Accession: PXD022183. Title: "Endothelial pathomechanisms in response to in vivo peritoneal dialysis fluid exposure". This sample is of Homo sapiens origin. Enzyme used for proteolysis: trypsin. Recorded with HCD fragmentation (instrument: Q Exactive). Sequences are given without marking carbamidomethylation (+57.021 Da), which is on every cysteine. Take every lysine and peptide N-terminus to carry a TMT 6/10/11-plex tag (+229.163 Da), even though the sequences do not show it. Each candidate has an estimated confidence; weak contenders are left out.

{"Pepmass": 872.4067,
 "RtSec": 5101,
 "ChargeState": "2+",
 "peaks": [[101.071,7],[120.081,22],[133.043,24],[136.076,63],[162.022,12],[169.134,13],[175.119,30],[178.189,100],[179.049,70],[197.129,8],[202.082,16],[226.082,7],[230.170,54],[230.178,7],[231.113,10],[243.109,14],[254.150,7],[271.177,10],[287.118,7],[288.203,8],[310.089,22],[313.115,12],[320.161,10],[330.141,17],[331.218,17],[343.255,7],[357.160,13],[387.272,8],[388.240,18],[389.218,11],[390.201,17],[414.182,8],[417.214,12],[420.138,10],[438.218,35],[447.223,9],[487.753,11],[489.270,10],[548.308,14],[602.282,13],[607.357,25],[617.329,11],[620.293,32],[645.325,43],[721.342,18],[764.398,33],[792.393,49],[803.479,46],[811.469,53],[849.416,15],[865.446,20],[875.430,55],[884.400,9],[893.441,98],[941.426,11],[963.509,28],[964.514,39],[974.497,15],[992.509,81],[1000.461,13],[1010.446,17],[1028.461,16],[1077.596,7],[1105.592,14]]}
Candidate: TGPCFTVISNQMC 99%
PTMs: only the fixed ones
Chemical formula: C70[13C]4H119N18[15N]O23S3
Theoretical neutral mass: 1742.7993 Da
Matched intensity: 48%
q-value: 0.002
Precursor neutral mass: 1742.799 Da
Order not fixed by the main ion series: P3-C4, S9-Q11
Interpreted peaks:
- b6, 893.441
- b7, 992.509
- y1, 179.049
- b6-18, 875.430
- tag ion, 230.170
- b5, 792.393
- b4, 645.325
- a7, 964.514
- a5, 764.398
- imm C(cam), 133.043
- y2, 310.089
- imm F, 120.081
- a6, 865.446
- b2, 388.240
- b1, 331.218
- internal-SNQ, 330.141
- b7-18, 974.497
- b8, 1105.592
- a4, 617.329
- y3-18, 420.138
- imm Q, 101.071
- a8, 1077.596